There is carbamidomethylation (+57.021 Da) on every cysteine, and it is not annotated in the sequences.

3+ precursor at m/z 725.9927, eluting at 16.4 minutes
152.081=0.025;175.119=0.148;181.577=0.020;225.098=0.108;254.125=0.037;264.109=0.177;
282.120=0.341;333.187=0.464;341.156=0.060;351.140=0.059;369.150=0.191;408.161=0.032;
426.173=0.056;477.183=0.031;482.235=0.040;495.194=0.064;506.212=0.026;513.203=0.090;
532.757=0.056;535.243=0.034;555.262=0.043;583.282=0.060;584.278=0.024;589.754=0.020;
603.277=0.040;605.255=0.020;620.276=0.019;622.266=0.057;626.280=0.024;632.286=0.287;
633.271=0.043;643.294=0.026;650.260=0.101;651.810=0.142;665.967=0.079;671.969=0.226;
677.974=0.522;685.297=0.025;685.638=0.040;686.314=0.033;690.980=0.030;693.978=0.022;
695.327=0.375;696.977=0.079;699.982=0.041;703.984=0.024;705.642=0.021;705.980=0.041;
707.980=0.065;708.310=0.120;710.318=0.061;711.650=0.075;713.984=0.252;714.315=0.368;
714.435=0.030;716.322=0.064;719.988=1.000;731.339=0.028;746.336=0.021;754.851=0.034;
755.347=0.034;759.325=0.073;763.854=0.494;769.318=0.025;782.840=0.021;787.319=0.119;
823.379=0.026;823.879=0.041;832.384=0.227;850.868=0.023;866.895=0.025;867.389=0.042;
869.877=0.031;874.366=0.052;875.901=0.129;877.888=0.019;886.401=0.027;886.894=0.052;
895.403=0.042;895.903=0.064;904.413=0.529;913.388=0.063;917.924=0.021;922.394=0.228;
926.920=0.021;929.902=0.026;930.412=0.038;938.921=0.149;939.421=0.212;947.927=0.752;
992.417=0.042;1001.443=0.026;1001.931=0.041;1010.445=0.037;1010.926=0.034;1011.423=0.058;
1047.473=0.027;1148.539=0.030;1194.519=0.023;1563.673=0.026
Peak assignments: 175.119 is y1; 333.187 is y3; 535.243 is y5; 482.235 is y9²⁺; 532.757 is y10²⁺; 583.282 is y11²⁺; 651.810 is y12²⁺; 695.327 is y13²⁺; 763.854 is y14²⁺; 832.384 is y15²⁺; 875.901 is y16²⁺; 904.413 is y17²⁺; 947.927 is y18²⁺; 632.286 is y18³⁺; 677.974 is y19³⁺; 696.977 is y20³⁺; 282.120 is b3; 369.150 is b4; 426.173 is b5; 513.203 is b6; 650.260 is b7; 787.319 is b8; 506.212 is b10²⁺; 922.394 is b18²⁺; 731.339 is y7-NH3; 1047.473 is y10-NH3; 643.294 is y12-NH3²⁺; 686.314 is y13-H2O²⁺; 754.851 is y14-H2O²⁺; 755.347 is y14-NH3²⁺; 823.379 is y15-H2O²⁺; 823.879 is y15-NH3²⁺; 866.895 is y16-H2O²⁺; 867.389 is y16-NH3²⁺; 895.403 is y17-H2O²⁺; 895.903 is y17-NH3²⁺; 938.921 is y18-H2O²⁺; 939.421 is y18-NH3²⁺; 264.109 is b3-H2O; 351.140 is b4-H2O; 408.161 is b5-H2O; 495.194 is b6-H2O; 769.318 is b8-H2O; 913.388 is b18-H2O²⁺; 992.417 is b20-H2O²⁺; 254.125 is a3; 341.156 is a4; 622.266 is a7; 759.325 is a8; 719.988 is p-H2O³⁺; 225.098 is internal HS
Top candidate: SGHSGSHHSHTTSQGRSDASR
Certainty: 0.99
Alternative assignments: none
Chemical formula: C83H130N36O34; Error: +0.6 ppm; Explained intensity: 76%; Backbone bonds with an ion: 15 of 20; Protein match: Filaggrin (FLG, P20930); Observed mass: 2174.956 Da; Stretches of unproven order: S13-R16, S17-D18, A19-S20

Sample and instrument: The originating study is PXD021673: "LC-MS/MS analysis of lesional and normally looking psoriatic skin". In terms of species, the sample is from Homo sapiens. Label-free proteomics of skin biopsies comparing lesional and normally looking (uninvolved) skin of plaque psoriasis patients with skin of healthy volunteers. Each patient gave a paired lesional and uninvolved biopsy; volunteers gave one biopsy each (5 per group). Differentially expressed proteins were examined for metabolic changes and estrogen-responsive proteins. Recorded for this sample: material: healthy skin; clinical group: healthy volunteer. Enzymatic digestion was performed using trypsin. Acquisition details: instrument Q Exactive, fragmentation HCD.